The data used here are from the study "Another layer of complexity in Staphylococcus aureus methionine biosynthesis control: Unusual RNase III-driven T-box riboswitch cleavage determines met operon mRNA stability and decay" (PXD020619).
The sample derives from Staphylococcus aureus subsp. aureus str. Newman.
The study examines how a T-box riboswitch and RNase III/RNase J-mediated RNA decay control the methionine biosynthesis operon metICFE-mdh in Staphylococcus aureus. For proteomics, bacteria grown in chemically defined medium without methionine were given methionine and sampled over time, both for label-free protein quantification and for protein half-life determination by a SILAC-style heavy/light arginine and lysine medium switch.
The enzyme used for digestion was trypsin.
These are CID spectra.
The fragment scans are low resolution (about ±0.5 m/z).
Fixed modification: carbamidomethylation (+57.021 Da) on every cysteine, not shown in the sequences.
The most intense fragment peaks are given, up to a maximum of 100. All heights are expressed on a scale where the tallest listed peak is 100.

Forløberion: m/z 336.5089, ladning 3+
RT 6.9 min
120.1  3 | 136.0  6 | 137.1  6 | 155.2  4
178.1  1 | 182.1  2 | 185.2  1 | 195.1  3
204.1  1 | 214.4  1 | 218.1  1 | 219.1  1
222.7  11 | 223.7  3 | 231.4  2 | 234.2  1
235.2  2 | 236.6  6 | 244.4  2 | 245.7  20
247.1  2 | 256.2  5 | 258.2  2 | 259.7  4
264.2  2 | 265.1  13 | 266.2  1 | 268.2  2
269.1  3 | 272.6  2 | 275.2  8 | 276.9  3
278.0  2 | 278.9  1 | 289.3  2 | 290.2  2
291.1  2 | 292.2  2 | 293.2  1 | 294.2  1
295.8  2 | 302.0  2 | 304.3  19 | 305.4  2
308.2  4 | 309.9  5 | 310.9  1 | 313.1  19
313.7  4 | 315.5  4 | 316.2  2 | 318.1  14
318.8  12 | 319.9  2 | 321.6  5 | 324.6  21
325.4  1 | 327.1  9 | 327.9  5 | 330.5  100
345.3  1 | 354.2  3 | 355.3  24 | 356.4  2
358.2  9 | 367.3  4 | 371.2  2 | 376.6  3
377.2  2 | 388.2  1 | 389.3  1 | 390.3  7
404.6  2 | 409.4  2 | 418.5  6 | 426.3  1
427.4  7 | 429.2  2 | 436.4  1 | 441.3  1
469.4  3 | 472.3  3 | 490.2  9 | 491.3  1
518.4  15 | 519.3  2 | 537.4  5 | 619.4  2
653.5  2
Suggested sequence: HHNTYVTK[+8.0142] 0.95
Calculated mass: 1006.5076 Da
Bonds covered: 5 of 7
Measured neutral mass: 1006.505 Da
Order taken from the database: N3-T4
Annotation:
y1 +K[+8.0142]	155.2
y2 +T	256.2
y3 +V	355.3
y4 +Y	518.4
y4++	259.7
y6++ +NT	367.3
b2 +HH	275.2
b4 +NT	490.2
b4++	245.7
b5++ +Y	327.1
y6-H2O++	358.2
b4-H2O	472.3
precursor-H2O+++	330.5
y3 isotope	356.4
b4 isotope	491.3
y4 isotope	519.3